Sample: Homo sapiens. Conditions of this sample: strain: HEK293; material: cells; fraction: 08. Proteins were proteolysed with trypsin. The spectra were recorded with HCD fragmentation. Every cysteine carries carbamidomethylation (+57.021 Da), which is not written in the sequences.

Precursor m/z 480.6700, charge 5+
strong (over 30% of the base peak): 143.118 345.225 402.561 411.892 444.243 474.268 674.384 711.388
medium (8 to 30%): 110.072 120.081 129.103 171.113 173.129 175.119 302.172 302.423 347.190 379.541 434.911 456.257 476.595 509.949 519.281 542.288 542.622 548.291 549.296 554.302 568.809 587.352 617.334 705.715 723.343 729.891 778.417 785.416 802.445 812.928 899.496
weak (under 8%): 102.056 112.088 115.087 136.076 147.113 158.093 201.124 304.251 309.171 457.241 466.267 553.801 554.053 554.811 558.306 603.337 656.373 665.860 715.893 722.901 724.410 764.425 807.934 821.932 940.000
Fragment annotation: {"175.12": "y1", "345.23": "y3", "474.27": "y4", "587.35": "y5", "674.38": "y6", "899.50": "y8", "940.00": "y17^2", "711.39": "y19^3", "171.11": "b2", "158.09": "y1-NH3", "456.26": "y4-H2O", "457.24": "y4-NH3", "656.37": "y6-H2O", "143.12": "a2", "173.13": "SL-CO internal", "201.12": "SL internal", "102.06": "immonium E", "110.07": "immonium H", "112.09": "immonium R-NH3"}
What it could be:
- GLPPRPPSHNRPPPPQSLEGLR (confidence 0.90)
PTMs: none
Calculated monoisotopic mass: 2398.2982 Da
Matched intensity: 43%
Bond coverage: 9 of 21
Protein match: FERM domain-containing protein 4A (FRMD4A, Q9P2Q2)
Taxon: Homo sapiens
Order taken from the database: G1-L2, P4-R5, P6-P14, P15-Q16, G20-L21